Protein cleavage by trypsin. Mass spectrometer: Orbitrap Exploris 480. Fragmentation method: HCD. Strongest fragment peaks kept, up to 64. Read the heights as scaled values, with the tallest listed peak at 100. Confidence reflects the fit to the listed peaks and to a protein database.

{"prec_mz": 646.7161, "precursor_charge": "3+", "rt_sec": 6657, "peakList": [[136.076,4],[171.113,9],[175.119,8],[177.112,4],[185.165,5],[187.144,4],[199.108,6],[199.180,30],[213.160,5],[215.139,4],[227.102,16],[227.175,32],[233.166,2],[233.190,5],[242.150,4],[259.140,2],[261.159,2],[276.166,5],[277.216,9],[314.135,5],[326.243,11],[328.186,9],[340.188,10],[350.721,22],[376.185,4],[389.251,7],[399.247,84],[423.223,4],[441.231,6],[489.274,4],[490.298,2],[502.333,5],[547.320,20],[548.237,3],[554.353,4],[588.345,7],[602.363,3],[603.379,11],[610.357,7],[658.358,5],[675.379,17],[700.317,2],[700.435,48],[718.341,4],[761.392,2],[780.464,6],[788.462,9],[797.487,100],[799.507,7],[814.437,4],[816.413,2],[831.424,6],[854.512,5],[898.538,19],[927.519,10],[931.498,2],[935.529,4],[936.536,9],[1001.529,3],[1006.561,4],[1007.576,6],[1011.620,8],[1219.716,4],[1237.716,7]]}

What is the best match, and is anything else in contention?
LLVLDFPELTPPTLITR
Estimated confidence: 0.99

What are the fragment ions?
y1+ at 175.12, y2+ at 276.17, y3+ at 389.25, y4+ at 502.33, y5+ at 603.38, y6+ at 700.44, y6++ at 350.72, y7+ at 797.49, y7++ at 399.25, y8+ at 898.54, y9+ at 1011.62, y11+ at 1237.72, b2+ at 227.18, b3+ at 326.24, b5+ at 554.35, b8+ at 927.52, y2-NH3+ at 259.14, y11-H2O++ at 610.36, b7-H2O+ at 780.46, a2+ at 199.18, int(LV-CO) at 185.17, int(LT-CO) at 187.14, int(TP) at 199.11, int(LV) at 213.16, int(LT) at 215.14, int(PE) at 227.10, int(VLD) at 328.19, int(PEL) at 340.19, int(LDF) at 376.19, int(PELT) at 441.23
Probable second peptide in the scan: IGLPTDYAVAFLQGTLTR (3+), giving b2+ at 171.11, y4+ at 490.30, y5+ at 547.32, y6+ at 675.38, y7+ at 788.46, b8+ at 831.42, y8+ at 935.53, b10+ at 1001.53, y9+ at 1006.56